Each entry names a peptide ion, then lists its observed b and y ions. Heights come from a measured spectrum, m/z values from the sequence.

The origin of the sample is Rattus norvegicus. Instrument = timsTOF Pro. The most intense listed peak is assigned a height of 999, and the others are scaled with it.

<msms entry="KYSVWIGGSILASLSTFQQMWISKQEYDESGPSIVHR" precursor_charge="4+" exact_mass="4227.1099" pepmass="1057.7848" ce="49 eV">
<mz>602.840 852.469 611.362 708.415 922.961 546.298 1016.000 981.511 694.826 1333.637 1377.153 891.472 822.902 1091.588 1209.579 978.504 777.429 664.345 1362.742</mz>
<h>999 929 909 899 899 809 749 729 719 679 659 480 440 420 420 300 270 250 250</h>
<annotation>"b11^2" "y8" "y5" "y6" "y16^2" "b10^2" "y17^2" "y9" "y12^2" "y22^2" "y23^2" "b8" "y14^2" "b10" "y20^2" "b9" "b6" "b5" "b13"</annotation>
</msms>

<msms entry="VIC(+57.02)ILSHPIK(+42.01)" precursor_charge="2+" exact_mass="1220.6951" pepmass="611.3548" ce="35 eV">
<mz>736.435 399.260 1009.550 849.519 623.351 373.190 189.123 536.319 213.160 486.274 302.207 599.359 1122.634 1033.586 920.502 823.449</mz>
<h>999 489 415 399 362 252 163 159 155 128 108 95 90 68 53 51</h>
<annotation>"y6" "y3" "y8" "y7" "y5" "b3" "y1" "y4" "b2" "b4" "y2" "b5" "y9" "b9" "b8" "b7"</annotation>
</msms>

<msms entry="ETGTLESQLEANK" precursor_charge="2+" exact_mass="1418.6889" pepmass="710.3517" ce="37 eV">
<mz>789.410 718.325 332.193 461.235 574.320 631.293 918.453 1088.511 1189.606 1031.537 702.378</mz>
<h>999 819 769 739 679 619 569 549 529 450 330</h>
<annotation>"y7" "b7" "y3" "y4" "y5" "b6" "y8" "b10" "y11" "y9" "y6"</annotation>
</msms>

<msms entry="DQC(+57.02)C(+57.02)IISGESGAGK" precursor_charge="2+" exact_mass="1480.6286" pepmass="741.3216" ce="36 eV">
<mz>805.405 605.289 404.123 1078.520 692.321 790.322 877.354 275.171 564.154 677.238 1207.472 419.225 1063.418 918.489 1238.550 332.193 548.267</mz>
<h>999 884 751 738 732 592 566 528 465 439 382 375 369 337 299 204 134</h>
<annotation>"y9" "y7" "b3" "y11" "y8" "b6" "b7" "y3" "b4" "b5" "b11" "y5" "b9" "y10" "y12" "y4" "y6"</annotation>
</msms>

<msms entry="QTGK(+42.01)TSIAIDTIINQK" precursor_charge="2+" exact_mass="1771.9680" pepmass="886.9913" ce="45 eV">
<mz>1015.578 831.457 389.214 716.430 944.541 558.288 758.404 457.241 502.298 1316.742 287.135 829.441 1128.662 1215.694 615.382 645.320 275.171 942.525 1543.869 1486.848 1384.768 1057.552 1498.811 1158.600 1271.684</mz>
<h>999 891 674 508 393 373 359 340 340 330 313 308 292 205 198 197 188 183 89 80 75 74 74 55 36</h>
<annotation>"y9" "y7" "y3" "y6" "y8" "b5" "b7" "b4" "y4" "y12" "b3" "b8" "y10" "y11" "y5" "b6" "y2" "b9" "y14" "y13" "b13" "b10" "b14" "b11" "b12"</annotation>
</msms>

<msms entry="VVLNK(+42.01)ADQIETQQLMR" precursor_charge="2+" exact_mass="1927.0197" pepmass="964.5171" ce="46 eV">
<mz>312.228 596.377 905.451 776.408 547.302 910.499 782.441 675.361 426.271 419.243 1502.763 1146.594 306.159 1253.674 1616.806 1152.626 1023.583 1332.658 1261.620 667.414 1018.535 1509.791</mz>
<h>999 984 874 779 683 683 624 595 500 455 448 426 419 411 397 382 375 360 330 316 287 272</h>
<annotation>"b3" "b5" "y7" "y6" "y4" "b8" "b7" "y5" "b4" "y3" "y12" "y9" "y2" "b11" "y13" "b10" "b9" "y11" "y10" "b6" "y8" "b13"</annotation>
</msms>

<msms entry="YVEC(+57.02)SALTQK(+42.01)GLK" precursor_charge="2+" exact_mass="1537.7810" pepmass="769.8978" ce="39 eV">
<mz>716.430 552.212 829.514 392.182 260.197 823.365 900.551 710.281 1147.614 615.382 317.218 263.139 1276.657 639.244 924.413 987.583 487.324 1052.472 1279.599 1375.725</mz>
<h>999 993 752 617 611 611 599 552 500 452 435 423 423 376 329 306 288 170 141 71</h>
<annotation>"y6" "b4" "y7" "b3" "y2" "b7" "y8" "b6" "y10" "y5" "y3" "b2" "y11" "b5" "b8" "y9" "y4" "b9" "b11" "y12"</annotation>
</msms>

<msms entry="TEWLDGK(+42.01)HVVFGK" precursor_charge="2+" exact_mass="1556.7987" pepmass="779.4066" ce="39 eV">
<mz>1028.552 1141.636 645.288 549.340 913.525 686.398 450.271 417.177 1009.474 702.309 856.504 1207.611 1327.716 351.203 530.261 872.415 1354.679 1108.542</mz>
<h>999 825 764 686 617 599 582 547 539 495 434 434 434 426 417 217 209 78</h>
<annotation>"y9" "y10" "b5" "y5" "y8" "y6" "y4" "b3" "b8" "b6" "y7" "b10" "y11" "y3" "b4" "b7" "b11" "b9"</annotation>
</msms>

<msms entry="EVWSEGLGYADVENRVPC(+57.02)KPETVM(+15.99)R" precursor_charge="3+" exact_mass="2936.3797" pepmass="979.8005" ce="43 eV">
<mz>1262.102 502.230 522.270 958.969 1125.554 801.378 1021.463 858.399 631.272 688.294 1069.012 748.366 1154.065 1207.527 923.451 1040.501 1355.142</mz>
<h>999 784 784 738 719 700 681 663 560 551 514 495 467 411 364 364 364</h>
<annotation>"y22^2" "b4" "y4" "y16^2" "y19^2" "b7" "b9" "b8" "b5" "b6" "y18^2" "y6" "y20^2" "b11" "y15^2" "y17^2" "y23^2"</annotation>
</msms>

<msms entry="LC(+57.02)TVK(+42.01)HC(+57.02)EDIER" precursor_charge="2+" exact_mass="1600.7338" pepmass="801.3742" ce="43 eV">
<mz>417.246 532.273 661.315 375.170 644.344 1128.510 1427.629 958.405 821.346 1227.579 781.403 1328.626</mz>
<h>999 956 913 795 666 623 580 569 559 548 204 97</h>
<annotation>"y3" "y4" "y5" "b3" "b5" "y8" "b11" "y7" "y6" "y9" "b6" "y10"</annotation>
</msms>